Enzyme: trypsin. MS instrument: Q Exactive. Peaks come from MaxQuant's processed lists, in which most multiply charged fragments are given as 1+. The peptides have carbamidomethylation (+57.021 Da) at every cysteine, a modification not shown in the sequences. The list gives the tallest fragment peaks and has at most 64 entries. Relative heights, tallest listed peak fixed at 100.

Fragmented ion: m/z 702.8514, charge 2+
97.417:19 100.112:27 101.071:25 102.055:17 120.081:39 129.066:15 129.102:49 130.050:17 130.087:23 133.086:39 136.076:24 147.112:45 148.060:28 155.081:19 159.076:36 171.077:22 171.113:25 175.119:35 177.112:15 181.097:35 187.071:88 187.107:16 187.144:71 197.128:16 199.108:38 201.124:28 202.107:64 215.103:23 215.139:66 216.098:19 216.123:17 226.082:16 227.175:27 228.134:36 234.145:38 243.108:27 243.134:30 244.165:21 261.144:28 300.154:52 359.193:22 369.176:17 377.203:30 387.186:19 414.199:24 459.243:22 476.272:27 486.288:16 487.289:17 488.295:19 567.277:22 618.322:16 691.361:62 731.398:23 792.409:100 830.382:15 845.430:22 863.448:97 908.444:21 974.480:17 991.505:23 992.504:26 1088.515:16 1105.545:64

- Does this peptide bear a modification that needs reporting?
  Yes, this peptide carries methylation on E11.

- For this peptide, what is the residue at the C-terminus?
  Lysine, i.e. K.

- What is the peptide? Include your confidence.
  {"DALNQATSQVE(+14.02)SK": "90%"}

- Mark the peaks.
  147.112 -> y1 | 234.145 -> y2 | 377.203 -> y3 | 476.272 -> y4 | 691.361 -> y6 | 792.409 -> y7 | 863.448 -> y8 | 991.505 -> y9 | 1105.545 -> y10 | 187.071 -> b2 | 300.154 -> b3 | 414.199 -> b4 | 129.102 -> y1-18 | 130.087 -> y1-17 | 359.193 -> y3-18 | 459.243 -> y4-17 | 845.430 -> y8-18 | 974.480 -> y9-17 | 1088.515 -> y10-17 | 159.076 -> a2 | 215.139 -> int VE(+14.02)-28 | 216.098 -> int SQ | 228.134 -> int LN | 243.108 -> int NQ | 243.134 -> int VE(+14.02) | 101.071 -> immonium Q | 992.504 -> y9 M+1

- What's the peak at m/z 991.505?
  Assignment for m/z 991.505: y9, i.e. the last 9 residues (QATSQVESK), charge 1+.

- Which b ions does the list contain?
  b2, b3 and b4.

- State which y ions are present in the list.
  y1, y2, y3, y4, y6, y7, y8, y9 and y10.

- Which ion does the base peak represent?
  m/z 792.409 corresponds to y7, i.e. the last 7 residues (TSQVESK), charge 1+.